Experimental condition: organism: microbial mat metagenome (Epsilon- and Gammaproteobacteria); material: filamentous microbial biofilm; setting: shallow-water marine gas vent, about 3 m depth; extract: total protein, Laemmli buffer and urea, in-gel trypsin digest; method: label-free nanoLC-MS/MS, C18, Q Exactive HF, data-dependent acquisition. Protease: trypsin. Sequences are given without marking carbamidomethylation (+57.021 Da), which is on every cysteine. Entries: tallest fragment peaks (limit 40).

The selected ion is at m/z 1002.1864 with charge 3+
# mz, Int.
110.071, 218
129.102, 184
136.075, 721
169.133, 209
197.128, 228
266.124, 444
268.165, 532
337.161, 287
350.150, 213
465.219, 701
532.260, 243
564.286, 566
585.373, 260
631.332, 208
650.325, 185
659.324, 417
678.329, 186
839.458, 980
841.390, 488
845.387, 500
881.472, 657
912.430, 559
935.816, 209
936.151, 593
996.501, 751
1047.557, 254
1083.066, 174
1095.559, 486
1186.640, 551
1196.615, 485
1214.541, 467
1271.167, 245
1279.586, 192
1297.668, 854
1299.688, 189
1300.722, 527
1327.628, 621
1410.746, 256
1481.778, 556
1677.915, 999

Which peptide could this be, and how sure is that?
AQHQVNYASTGGLPVALTTVDHLVNWGR
Conf.: near certain
Other candidates: none found

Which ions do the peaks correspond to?
532.260 is y4 | 631.332 is y5 | 881.472 is y7 | 996.501 is y8 | 1095.559 is y9 | 1196.615 is y10 | 1297.668 is y11 | 1410.746 is y12 | 1481.778 is y13 | 1677.915 is y15 | 839.458 is y15^2+ | 935.816 is y26^3+ | 337.161 is b3 | 465.219 is b4 | 564.286 is b5 | 678.329 is b6 | 841.390 is b7 | 912.430 is b8 | 1214.541 is b12 | 1327.628 is b13 | 169.133 is internal-PV-28 | 197.128 is internal-PV | 266.124 is internal-QH | 268.165 is internal-GLP | 110.071 is immonium H | 136.075 is immonium Y | 936.151 is y26^3+ isotope